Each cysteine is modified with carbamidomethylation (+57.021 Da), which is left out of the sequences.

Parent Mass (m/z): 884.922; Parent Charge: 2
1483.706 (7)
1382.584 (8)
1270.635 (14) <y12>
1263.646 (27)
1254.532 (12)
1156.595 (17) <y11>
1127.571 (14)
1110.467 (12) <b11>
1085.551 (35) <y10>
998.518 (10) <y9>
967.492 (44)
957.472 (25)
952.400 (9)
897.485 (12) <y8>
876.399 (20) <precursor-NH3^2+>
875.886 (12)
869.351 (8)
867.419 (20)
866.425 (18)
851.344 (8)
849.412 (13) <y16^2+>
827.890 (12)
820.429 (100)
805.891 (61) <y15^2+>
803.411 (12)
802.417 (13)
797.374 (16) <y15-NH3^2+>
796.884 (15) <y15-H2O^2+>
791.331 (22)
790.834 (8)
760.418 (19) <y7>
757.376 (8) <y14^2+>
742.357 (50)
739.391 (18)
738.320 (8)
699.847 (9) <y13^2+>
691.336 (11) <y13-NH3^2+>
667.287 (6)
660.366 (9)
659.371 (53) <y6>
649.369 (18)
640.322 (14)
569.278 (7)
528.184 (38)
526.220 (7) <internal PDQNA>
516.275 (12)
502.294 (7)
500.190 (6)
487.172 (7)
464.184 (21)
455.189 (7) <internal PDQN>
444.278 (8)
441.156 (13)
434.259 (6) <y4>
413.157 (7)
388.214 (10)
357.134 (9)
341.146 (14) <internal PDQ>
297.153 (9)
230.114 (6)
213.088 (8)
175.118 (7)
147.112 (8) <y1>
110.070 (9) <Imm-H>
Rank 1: ASPDQNASTHTPQSSLK
Reliability: 0.99
Close rivals: none
PTMs: none; Monoisotopic mass: 1767.8388 Da; Matched intensity: 36%; Bonds covered: 13 of 16; Protein: Clathrin interactor 1 (CLINT1, A7Z035); Position in protein: 298-314; Observed mass: 1767.829 Da; Order taken from the database: P12-Q13, S14-L16

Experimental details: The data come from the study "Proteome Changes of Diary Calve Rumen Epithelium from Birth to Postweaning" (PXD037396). Species: Bos taurus. The sample: strain: Holstein; material: rumen epithelium. Proteolysis: trypsin. Instrument: Q Exactive HF, HCD.